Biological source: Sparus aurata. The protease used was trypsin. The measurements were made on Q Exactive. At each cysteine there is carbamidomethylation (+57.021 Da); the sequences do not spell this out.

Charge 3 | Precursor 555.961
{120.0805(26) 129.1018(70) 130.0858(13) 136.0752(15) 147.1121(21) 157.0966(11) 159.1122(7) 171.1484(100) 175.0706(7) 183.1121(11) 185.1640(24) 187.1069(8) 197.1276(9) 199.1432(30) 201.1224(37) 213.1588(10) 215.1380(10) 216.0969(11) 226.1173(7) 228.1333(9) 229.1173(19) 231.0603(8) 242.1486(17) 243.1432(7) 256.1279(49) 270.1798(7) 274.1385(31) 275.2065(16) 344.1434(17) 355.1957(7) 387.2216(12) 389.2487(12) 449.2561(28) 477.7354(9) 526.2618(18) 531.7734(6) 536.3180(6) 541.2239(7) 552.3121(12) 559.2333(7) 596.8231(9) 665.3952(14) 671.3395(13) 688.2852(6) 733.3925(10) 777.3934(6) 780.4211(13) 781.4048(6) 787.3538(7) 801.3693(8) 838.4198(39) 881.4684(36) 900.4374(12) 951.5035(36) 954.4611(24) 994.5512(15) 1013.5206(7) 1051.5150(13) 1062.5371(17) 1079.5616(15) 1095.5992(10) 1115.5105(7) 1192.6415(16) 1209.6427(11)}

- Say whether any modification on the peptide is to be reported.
  The answer is no.

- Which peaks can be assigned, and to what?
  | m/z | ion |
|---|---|
| 129.1018 | y1-H2O+ |
| 130.0858 | y1-NH3+ |
| 136.0752 | imm. Y |
| 147.1121 | y1+ |
| 201.1224 | a2+ |
| 229.1173 | b2+ |
| 275.2065 | y2+ |
| 344.1434 | b3+ |
| 389.2487 | y3+ |
| 552.3121 | y4+ |
| 665.3952 | y5+ |
| 780.4211 | y6+ |
| 881.4684 | y7+ |
| 994.5512 | y8+ |
| 1095.5992 | y9+ |
| 1209.6427 | y10+ |

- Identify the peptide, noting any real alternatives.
  IDDINTLTDLYNKK - 99%
Probably co-isolated: VVSSVLQLGNMNFKK, 3+, precursor 555.31. Ions: b2+ 199.1432, y4+ 536.3180, y7+ 838.4198, y8+ 951.5035, y9+ 1079.5616, y10+ 1192.6415